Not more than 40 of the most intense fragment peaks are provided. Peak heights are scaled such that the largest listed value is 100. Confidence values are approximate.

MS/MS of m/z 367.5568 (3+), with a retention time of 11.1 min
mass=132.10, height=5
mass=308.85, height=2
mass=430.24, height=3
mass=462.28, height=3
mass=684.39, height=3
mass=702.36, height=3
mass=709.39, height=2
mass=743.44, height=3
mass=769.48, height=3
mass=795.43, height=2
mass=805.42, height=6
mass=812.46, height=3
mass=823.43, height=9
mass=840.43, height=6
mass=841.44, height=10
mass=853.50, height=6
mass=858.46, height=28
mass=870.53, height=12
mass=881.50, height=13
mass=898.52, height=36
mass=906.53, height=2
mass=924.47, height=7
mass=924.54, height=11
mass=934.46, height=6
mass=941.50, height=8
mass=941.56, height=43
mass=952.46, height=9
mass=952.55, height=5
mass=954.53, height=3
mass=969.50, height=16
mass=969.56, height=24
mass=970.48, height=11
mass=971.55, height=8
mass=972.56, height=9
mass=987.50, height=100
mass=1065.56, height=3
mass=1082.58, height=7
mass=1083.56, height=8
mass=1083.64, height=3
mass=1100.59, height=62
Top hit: KKRREAEAL [99%]
Chemical formula: C46H85N17O14
Mass error: +2.2 ppm
Share of listed intensity explained: 26%
Backbone bonds with an ion: 4 of 8
Source protein: Cytoplasmic dynein 1 intermediate chain 2 (DYNC1I2, Q13409)
Residues: 55-63
Precursor neutral mass: 1099.649 Da
Annotated peaks: a8 = 941.56, b7 = 898.52, b8 = 969.56, a7 = 870.53, y8 = 972.56, y1 = 132.10, b6 = 769.48

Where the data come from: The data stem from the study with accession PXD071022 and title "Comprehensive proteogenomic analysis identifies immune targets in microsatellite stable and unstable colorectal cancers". The sample was obtained from Homo sapiens. Sample details: material: primary tumor tissue (colon); clinical group: colorectal adenocarcinoma; extract: HLA class I peptides (W6/32 immunoprecipitation). Note that the peptides were measured with no protease digestion. The mass spectrometer was Orbitrap Ascend.